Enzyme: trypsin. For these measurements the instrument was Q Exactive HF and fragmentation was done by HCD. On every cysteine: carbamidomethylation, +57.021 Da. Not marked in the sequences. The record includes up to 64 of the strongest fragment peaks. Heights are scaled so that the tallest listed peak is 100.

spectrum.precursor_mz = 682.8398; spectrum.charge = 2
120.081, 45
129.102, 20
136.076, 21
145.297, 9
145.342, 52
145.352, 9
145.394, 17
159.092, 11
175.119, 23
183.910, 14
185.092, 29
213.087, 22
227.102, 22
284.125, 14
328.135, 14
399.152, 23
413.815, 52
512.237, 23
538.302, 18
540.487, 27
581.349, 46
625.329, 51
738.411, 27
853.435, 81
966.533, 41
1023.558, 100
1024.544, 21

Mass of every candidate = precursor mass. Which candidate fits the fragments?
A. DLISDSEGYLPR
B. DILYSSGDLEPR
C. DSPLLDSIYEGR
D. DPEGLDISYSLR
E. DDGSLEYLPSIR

Choose D, DPEGLDISYSLR.

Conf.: very strong
Labelled peaks: Y immonium (136.076), y1 (175.119), a2 (185.092), b2 (213.087), int PE (227.102), int PEG (284.125), b4 (399.152), b5 (512.237), y4 (538.302), y5 (625.329), y6 (738.411), y7 (853.435), y8 (966.533), y9 (1023.558)